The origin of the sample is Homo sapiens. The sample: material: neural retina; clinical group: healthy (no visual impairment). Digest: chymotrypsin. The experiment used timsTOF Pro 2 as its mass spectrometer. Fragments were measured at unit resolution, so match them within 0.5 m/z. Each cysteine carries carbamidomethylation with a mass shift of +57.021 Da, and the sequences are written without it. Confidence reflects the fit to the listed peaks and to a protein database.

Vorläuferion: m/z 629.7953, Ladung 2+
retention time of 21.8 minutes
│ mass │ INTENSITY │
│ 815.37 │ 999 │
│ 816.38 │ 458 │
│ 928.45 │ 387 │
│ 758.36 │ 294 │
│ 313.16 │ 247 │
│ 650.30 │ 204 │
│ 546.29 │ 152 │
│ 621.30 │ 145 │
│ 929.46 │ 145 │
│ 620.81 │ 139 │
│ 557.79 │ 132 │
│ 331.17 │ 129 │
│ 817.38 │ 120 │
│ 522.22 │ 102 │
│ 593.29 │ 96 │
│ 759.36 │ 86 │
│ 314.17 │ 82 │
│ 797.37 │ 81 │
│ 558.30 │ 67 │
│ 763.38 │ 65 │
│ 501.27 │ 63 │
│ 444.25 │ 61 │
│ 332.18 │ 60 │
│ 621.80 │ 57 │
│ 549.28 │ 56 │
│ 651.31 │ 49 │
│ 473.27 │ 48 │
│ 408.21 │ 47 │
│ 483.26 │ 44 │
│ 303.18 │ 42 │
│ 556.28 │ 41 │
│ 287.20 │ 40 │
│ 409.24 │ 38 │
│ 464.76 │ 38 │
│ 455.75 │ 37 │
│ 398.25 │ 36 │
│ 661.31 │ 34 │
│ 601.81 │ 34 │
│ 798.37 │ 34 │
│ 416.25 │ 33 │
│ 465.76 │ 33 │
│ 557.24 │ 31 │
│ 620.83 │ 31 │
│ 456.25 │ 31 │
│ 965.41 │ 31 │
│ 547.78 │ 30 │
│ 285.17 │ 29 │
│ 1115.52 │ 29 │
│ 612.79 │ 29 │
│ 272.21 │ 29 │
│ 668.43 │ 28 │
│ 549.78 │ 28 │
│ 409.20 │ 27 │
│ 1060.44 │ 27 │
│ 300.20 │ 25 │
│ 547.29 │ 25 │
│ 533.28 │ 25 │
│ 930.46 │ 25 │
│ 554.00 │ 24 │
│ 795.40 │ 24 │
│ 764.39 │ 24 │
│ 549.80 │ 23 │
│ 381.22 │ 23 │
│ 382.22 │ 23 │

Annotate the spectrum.
409.24: y3, 546.29: y4, 661.31: y5, 758.36: y6, 815.37: y7, 408.21: y7++, 928.45: y8, 464.76: y8++, 557.79: y9++, 331.17: b3, 444.25: b4, 501.27: b5, 965.41: b9, 797.37: y7-H2O, 313.16: b3-H2O, 483.26: b5-H2O, 303.18: a3, 416.25: a4, 473.27: a5, 620.81: p-H2O++, 547.29: y4 isotope, 759.36: y6 isotope, 816.38: y7 isotope, 929.46: y8 isotope

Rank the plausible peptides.
GSWIGPDHDKF 99%

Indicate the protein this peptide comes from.
Glucosidase 2 subunit beta (PRKCSH, P14314), residues 450 to 460.

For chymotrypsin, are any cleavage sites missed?
Cleavage did not occur after W3; the total is 1.

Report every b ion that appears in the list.
b3, b4, b5 and b9.